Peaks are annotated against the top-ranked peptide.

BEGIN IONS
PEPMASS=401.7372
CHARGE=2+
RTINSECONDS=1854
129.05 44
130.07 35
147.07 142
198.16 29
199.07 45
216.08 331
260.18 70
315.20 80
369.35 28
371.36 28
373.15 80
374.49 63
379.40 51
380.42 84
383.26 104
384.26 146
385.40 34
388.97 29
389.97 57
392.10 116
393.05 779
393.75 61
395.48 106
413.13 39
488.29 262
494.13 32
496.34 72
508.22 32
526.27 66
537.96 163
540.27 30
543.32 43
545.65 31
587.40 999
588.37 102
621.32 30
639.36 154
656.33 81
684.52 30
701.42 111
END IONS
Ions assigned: 129.05 = y(1)-H2O, 147.07 = y(1), 198.16 = b(2)-H2O, 199.07 = b(2)-NH3, 216.08 = b(2), 260.18 = y(2), 315.20 = b(3), 373.15 = y(3), 393.05 = p-H2O^2, 413.13 = b(4)-NH3, 488.29 = y(4), 526.27 = b(5)-NH3, 543.32 = b(5), 587.40 = y(5), 588.37 = y(5) 13C, 639.36 = b(6)-NH3, 656.33 = b(6), 701.42 = y(6)
Proposed peptide: TNVDIIK - 98%
Elemental formula: C35H63N9O12 | Backbone bonds with an ion: 6 of 6 | Neutral mass: 801.460 Da

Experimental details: Sampled organism(s): Clostridioides difficile 630. Sample conditions: strain: 630Δerm; material: cells; extract: cytosolic protein fraction; medium: brain heart infusion (BHI) complex medium; time: early stationary phase; internal standard: 15N-labelled cells grown on 15N-CDCM. Proteolytic enzyme: trypsin. Instrument and fragmentation method: LTQ Orbitrap Velos, CID. Fragment tolerance: 0.5 m/z.